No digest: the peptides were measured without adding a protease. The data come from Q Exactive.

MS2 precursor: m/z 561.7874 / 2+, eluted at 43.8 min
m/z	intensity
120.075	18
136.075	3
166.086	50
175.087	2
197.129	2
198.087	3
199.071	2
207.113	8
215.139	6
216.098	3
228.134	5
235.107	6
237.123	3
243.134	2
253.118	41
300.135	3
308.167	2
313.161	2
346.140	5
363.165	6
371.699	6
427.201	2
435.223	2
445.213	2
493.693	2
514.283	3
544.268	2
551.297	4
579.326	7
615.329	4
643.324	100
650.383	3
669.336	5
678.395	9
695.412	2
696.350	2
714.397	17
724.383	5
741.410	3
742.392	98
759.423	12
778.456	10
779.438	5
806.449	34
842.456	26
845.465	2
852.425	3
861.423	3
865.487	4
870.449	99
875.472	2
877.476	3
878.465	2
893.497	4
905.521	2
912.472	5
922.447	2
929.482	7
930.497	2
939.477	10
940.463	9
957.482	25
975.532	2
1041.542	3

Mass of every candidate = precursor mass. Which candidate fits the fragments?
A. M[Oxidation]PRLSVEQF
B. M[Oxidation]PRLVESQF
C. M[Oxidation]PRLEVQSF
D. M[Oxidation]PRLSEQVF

Candidate C. Looking at matched b and y ions, we get 5 for A, 7 for B, 10 for C and 5 for D.

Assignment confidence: 99%
Ion assignments: 166.086 [y1] | 198.087 [QS-H2O internal] | 215.139 [LE-CO internal] | 216.098 [QS internal] | 228.134 [VQ internal] | 235.107 [y2-H2O] | 243.134 [LE internal] | 253.118 [y2] | 313.161 [b5-H2O++] | 363.165 [y3-H2O] | 371.699 [b6++] | 514.283 [b4] | 579.326 [b5-CH4SO] | 615.329 [a5] | 643.324 [b5] | 678.395 [b6-CH4SO] | 714.397 [a6] | 724.383 [b6-H2O] | 742.392 [b6] | 806.449 [b7-CH4SO] | 842.456 [a7] | 870.449 [b7] | 878.465 [y7] | 929.482 [a8] | 939.477 [b8-H2O] | 940.463 [b8-NH3] | 957.482 [b8] | 975.532 [y8]